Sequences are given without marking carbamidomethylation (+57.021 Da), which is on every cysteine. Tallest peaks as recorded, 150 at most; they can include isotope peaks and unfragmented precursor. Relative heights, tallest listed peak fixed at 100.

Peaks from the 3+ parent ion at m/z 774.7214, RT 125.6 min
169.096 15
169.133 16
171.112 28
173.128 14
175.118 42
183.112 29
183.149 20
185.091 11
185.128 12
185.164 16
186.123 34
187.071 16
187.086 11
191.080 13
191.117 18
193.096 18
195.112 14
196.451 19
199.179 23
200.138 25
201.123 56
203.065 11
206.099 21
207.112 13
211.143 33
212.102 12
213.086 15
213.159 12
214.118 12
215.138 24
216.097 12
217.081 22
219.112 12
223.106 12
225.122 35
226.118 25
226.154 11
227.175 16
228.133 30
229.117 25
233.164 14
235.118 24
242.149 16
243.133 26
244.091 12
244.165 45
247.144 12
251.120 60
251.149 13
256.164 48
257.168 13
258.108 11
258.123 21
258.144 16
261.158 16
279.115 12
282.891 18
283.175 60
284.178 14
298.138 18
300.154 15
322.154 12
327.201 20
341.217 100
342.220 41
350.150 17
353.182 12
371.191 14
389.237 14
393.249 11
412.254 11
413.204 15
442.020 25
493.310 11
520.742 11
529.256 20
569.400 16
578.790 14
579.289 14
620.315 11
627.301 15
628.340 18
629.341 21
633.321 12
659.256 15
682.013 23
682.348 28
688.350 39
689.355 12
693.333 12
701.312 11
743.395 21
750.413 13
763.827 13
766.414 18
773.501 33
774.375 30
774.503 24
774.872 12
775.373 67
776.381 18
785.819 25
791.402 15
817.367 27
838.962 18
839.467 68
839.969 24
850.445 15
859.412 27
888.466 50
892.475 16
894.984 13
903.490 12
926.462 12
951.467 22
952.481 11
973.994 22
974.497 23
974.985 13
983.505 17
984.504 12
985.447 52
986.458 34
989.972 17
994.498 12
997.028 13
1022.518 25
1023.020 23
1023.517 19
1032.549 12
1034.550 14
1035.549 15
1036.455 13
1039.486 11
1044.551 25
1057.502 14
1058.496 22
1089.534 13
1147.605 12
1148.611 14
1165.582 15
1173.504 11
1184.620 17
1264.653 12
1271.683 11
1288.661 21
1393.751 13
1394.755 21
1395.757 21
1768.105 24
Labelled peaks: 389.24 -> y3 +LEK; 688.35 -> y6 +PSD; 888.47 -> y8 +LS; 1044.55 -> y10 +GV; 1264.65 -> y12 +GY; 973.99 -> y18++; 1022.52 -> y19++ +P; 682.01 -> y19+++; 279.12 -> b2 +MF; 1058.50 -> b9; 258.14 -> y2-H2O; 520.74 -> b9-H2O++; 251.12 -> a2; 682.35 -> y19+++ isotope; 689.36 -> y6 isotope; 974.50 -> y18++ isotope; 1023.02 -> y19++ isotope; 1023.52 -> y19++ 2nd isotope
Best hit: MFPPDRNSIGYGVLSPSDLEK
ID confidence: very likely
Taxon: Sparus aurata | Precursor neutral mass: 2321.142 Da

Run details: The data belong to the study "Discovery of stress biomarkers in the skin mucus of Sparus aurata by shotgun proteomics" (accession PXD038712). Species of origin: Sparus aurata. Conditions of this sample: material: skin mucus; treatment: repeated net-handling. The peptides result from digestion with trypsin. Acquired on Q Exactive.